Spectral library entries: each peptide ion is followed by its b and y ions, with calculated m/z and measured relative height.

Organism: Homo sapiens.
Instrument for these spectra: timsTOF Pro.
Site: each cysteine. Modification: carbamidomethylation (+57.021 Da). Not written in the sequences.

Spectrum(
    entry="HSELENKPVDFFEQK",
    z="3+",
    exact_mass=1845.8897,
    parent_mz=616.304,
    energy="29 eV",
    mass_to_charge=[225.098,407.193,467.225,596.267,648.815,786.870,811.907,838.405,850.899,855.423],
    h=[39,77,41,34,100,54,43,81,35,96],
    ann=["b2","y6^2","b4","b5","b11^2","b13^2","y13^2","b7","b14^2","y14^2"]
)

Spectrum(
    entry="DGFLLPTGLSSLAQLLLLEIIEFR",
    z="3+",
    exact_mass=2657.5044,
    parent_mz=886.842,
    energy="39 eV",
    mass_to_charge=[320.124,322.187,433.208,451.230,516.808,546.292,564.314,677.398,806.441,919.525,1032.609,1057.117,1113.659,1145.693],
    h=[53,47,43,48,81,53,37,33,60,100,50,14,33,26],
    ann=["b3","y2","b4","y3","y8^2","b5","y4","y5","y6","y7","y8","y19^2","y20^2","y9"]
)

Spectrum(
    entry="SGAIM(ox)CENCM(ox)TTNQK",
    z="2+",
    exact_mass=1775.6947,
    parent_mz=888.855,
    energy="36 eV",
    mass_to_charge=[389.214,490.262,591.310,765.291,879.333,1012.419],
    h=[100,78,89,72,66,83],
    ann=["y3","y4","y5","b7","b8","y8"]
)

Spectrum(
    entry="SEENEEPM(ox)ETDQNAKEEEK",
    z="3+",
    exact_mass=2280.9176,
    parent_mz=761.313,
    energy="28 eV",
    mass_to_charge=[346.124,405.198,460.167,488.241,534.241,545.754,589.210,662.336,718.253,734.317,782.843,847.365,847.416,911.886,968.907,1033.429,1091.383,1097.950,1191.549],
    h=[49,19,40,49,46,30,61,37,31,54,26,44,31,37,100,38,30,30,28],
    ann=["b3","y3","b4","y8^2","y4","y9^2","b5","y5","b6","y12^2","y13^2","y14^2","y7","y15^2","y16^2","y17^2","b9","y18^2","y10"]
)

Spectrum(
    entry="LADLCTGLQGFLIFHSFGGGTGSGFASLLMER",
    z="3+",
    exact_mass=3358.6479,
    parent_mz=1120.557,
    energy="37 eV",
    mass_to_charge=[300.155,548.286,573.270,674.318,691.840,731.339,748.402,844.423,972.482,1018.009,1036.007,1092.549,1125.554,1194.594,1394.200],
    h=[100,54,55,14,43,31,52,42,49,65,45,82,14,59,42],
    ann=["b3","y4","b5","b6","y14^2","b7","y6","b8","b9","b19^2","y20^2","y21^2","b22^2","y23^2","y27^2"]
)

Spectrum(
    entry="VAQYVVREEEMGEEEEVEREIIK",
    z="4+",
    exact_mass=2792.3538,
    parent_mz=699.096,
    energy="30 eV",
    mass_to_charge=[299.171,462.235,572.814,602.304,637.335,660.372,696.335,730.367,795.888,860.409,886.536,1015.578,1074.558,1203.600,1248.102],
    h=[35,15,57,100,44,43,39,64,68,91,36,61,12,5,22],
    ann=["b3","b4","y9^2","b10^2","y10^2","b6","b12^2","y12^2","y13^2","y14^2","y7","y8","b9","b10","y20^2"]
)

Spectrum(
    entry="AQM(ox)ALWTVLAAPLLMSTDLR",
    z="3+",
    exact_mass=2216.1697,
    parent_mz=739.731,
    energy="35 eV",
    mass_to_charge=[288.203,347.138,523.289,531.260,722.350,818.387,835.434,917.455,948.518,1030.539,1045.571,1116.608],
    h=[100,32,56,48,44,52,39,32,21,71,61,18],
    ann=["y2","b3","y9^2","b5","y6","b7","y7","b8","y8","b9","y9","y10"]
)

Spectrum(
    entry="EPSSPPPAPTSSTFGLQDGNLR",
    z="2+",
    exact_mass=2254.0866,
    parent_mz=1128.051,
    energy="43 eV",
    mass_to_charge=[288.203,459.267,498.219,702.353,763.362,872.458,961.463,1019.527],
    h=[100,83,92,64,89,95,71,53],
    ann=["y2","y4","b5","y6","b8","y8","b10","y9"]
)